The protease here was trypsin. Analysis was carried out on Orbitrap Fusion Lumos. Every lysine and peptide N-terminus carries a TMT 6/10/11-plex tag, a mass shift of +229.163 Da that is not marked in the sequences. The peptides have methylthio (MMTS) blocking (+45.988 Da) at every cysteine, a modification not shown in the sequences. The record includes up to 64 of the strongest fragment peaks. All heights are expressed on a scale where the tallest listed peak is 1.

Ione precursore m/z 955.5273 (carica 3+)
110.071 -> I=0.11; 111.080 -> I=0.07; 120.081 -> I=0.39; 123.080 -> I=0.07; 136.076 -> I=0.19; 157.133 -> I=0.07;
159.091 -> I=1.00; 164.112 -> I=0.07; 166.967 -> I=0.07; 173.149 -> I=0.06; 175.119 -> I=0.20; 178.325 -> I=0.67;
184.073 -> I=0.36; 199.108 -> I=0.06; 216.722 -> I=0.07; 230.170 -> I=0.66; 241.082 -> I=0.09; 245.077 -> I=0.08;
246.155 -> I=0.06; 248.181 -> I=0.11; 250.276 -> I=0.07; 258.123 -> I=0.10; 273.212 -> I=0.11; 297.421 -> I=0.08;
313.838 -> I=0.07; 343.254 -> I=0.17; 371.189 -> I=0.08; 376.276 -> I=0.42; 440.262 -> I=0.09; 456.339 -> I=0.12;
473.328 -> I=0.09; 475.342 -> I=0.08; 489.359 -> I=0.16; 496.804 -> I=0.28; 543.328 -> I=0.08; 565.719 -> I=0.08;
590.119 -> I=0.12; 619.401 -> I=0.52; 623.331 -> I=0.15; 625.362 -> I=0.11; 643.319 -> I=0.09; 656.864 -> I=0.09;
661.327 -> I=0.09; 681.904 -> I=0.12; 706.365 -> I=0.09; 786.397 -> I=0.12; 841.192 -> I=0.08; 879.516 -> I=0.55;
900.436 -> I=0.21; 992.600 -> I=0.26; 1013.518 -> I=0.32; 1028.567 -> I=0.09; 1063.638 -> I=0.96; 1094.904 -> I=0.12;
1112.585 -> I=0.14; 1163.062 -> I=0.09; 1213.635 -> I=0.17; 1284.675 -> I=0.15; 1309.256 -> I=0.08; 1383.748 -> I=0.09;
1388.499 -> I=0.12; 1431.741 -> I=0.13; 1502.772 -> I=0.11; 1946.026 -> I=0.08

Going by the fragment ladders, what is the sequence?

The precursor sits at m/z 955.5273 with charge 3+, so the neutral mass is 2863.560 Da.

y fragments, read from the C-terminus, starting with one water and one proton (19.018):
y1 175.119: +156.101 = R
y(n) 623.331: +448.212 = a gap, not read here
y(n) 786.397: +163.066 = Y
y(n) 900.436: +114.039 = N
y(n) 1013.518: +113.082 = L/I
y(n) 1112.585: +99.067 = V
y(n) 1213.635: +101.050 = T
y(n) 1284.675: +71.040 = A
y(n) 1431.741: +147.066 = F
y(n) 1502.772: +71.031 = A
Interval from the last y ion to the full peptide (MH+): 1361.80 = a gap, not read here

b ladder as read from the N-terminus, with a proton (1.007) as the base:
b1 343.254: +342.247 = L/I with the terminal +229.16
b2 456.339: +113.085 = L/I
b3 619.401: +163.062 = Y
b5 879.516: +260.115 = possibly L/I + M(+15.99), or P + Y
b6 992.600: +113.084 = L/I
b7 1063.638: +71.038 = A

Across the two ladders, b 1063.638 to the complement of y 1502.772: 299.16 = possibly L/I + W

Putting the steps together: LLY[gap 260.115]LA[gap 299.16]AFATVLNY[gap 448.212]R. This is not a full sequence. Mass does not tell L from I, so L stands for either.

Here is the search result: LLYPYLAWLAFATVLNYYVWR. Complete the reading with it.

The gap of 260.115 is PY, calculated 260.116.
The gap of 299.16 is WL, calculated 299.163.
The gap of 448.212 is YVW, calculated 448.211.
Total: 2863.567 Da calculated, 2863.560 Da from the precursor.

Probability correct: 99%
Peak labels:
120.081,imm F
136.076,imm Y
159.091,imm W
175.119,y1
230.170,whole tag
258.123,internal AW
343.254,b1
456.339,b2
619.401,b3
623.331,y4
786.397,y5
879.516,b5
900.436,y6
992.600,b6
1013.518,y7
1063.638,b7
1112.585,y8
1213.635,y9
1284.675,y10
1431.741,y11
1502.772,y12